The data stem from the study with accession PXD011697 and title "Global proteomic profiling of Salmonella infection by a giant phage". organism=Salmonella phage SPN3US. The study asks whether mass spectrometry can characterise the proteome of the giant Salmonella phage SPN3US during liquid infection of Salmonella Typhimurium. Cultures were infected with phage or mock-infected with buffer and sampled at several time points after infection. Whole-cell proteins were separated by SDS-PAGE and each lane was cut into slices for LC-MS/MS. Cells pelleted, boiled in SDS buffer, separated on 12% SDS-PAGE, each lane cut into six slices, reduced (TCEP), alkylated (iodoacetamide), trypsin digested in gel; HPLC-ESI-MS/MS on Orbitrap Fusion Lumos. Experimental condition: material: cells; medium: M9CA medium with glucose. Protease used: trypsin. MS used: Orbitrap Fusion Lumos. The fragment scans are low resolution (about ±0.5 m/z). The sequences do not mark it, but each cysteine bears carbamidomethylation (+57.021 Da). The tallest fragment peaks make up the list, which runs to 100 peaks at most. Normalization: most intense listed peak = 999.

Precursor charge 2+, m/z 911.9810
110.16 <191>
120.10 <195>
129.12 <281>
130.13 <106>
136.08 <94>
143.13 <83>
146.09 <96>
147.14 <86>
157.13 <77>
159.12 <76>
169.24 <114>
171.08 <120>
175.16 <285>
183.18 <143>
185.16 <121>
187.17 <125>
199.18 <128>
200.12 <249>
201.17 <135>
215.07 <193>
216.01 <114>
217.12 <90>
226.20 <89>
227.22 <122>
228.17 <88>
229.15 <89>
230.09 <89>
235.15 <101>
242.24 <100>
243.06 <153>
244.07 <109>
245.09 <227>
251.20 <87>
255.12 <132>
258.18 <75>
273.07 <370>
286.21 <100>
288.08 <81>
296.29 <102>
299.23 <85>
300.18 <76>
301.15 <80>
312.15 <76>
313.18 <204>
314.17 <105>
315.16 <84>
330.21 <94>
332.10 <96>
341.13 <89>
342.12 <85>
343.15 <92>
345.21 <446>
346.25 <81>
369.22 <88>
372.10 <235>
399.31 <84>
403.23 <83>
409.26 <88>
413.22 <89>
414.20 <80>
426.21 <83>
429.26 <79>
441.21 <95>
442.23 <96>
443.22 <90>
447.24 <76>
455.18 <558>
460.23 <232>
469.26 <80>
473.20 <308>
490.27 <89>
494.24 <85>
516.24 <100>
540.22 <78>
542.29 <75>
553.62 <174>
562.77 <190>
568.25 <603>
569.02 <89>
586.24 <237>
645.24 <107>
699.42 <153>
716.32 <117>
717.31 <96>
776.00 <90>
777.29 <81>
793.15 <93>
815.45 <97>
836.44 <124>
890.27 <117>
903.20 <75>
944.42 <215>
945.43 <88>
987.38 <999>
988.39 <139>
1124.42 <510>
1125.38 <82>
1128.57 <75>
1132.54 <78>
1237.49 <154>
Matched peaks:
175.16: y1
288.08: y2
345.21: y3
460.23: y4
777.29: y7
890.27: y8
987.38: y9
494.24: y9^2+
1124.42: y10
562.77: y10^2+
1237.49: y11
776.00: y14^2+
273.07: b2
372.10: b3
473.20: b4
586.24: b5
699.42: b6
836.44: b7
157.13: y1-H2O
442.23: y4-H2O
255.12: b2-H2O
455.18: b4-H2O
568.25: b5-H2O
146.09: a1
245.09: a2
110.16: imm H
988.39: y9 isotope
1125.38: y10 isotope
Leading candidate: [Acetyl]-MVVTLIHPIAMDDGLR [fair, 80%]